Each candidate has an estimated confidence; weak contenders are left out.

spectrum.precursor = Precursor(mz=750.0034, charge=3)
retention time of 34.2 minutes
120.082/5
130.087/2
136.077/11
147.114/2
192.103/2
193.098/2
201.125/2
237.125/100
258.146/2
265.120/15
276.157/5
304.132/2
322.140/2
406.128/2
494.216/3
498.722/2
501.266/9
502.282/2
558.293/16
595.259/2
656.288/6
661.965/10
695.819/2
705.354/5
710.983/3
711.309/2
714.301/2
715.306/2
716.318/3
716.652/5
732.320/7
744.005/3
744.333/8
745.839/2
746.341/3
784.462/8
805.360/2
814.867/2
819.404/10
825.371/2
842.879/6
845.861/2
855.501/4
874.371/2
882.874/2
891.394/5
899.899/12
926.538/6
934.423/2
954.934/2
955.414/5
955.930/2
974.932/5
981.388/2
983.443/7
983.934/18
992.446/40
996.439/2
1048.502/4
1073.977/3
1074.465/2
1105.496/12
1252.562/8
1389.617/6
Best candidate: TYGQNGHTHFGNDNFGPQEK
P(correct): 99%
Matched intensity: 82%
Backbone bonds with an ion: 16 of 19
Protein: Metal cation symporter ZIP8 (SLC39A8, Q9C0K1)
Location: 222-241
Fragment assignments:
mz,ion
237.125,a2
992.446,y18^2
983.934,y18-NH3^2
558.293,y5
265.120,b2
899.899,y16^2
1105.496,y10
136.077,imm Y
819.404,y7
661.965,y18^3
501.266,y4
744.333,precursor-NH3^3
1252.562,y11
983.443,y18-H2O^2
842.879,y15^2
1389.617,y12
705.354,y6
955.414,y17-NH3^2
276.157,y2
891.394,y16-NH3^2
120.082,imm F
716.652,y19^3 iso1
746.341,y13^2 iso1
744.005,precursor-H2O^3
716.318,y19^3
1073.977,y19^2
934.423,y8
805.360,y14-H2O^2
322.140,b3
996.439,b9
954.934,y17-H2O^2
874.371,b16^2
147.114,y1
304.132,b3-H2O
745.839,y13^2
715.306,b13^2
258.146,y2-H2O
130.087,y1-NH3
498.722,b9^2
845.861,b15^2

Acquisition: The origin of the sample is Homo sapiens. Protease for the digest: trypsin. Acquired with HCD fragmentation.